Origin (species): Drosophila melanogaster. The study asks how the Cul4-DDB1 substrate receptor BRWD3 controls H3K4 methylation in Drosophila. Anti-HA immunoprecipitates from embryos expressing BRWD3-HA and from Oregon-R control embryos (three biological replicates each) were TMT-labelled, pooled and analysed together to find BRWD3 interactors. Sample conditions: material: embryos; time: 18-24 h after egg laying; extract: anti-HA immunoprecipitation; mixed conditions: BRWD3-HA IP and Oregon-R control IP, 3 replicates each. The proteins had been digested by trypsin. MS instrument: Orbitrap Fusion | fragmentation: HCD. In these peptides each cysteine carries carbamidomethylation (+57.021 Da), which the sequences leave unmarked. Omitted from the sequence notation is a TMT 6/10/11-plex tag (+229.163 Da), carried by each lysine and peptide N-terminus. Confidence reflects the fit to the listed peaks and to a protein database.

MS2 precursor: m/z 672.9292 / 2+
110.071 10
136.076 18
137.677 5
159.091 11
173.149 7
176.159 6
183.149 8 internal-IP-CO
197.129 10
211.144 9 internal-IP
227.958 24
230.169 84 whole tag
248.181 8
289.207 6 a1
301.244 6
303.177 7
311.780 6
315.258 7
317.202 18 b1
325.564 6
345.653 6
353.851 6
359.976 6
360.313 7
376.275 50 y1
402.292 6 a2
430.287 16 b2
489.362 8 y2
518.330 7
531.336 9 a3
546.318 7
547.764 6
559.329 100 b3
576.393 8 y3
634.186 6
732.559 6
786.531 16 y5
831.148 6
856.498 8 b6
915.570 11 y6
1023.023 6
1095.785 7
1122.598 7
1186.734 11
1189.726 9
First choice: SLEIPSIK, confident
Modifications: only the fixed ones | Mass error: +0.6 ppm | Share of listed intensity explained: 61% | Source protein: Stretchin-Mlck, isoform U (Strn-Mlck, A0A0B4KG35) | Species: Drosophila melanogaster | Neutral mass: 1343.844 Da | Order not shown by the fragments: I4-P5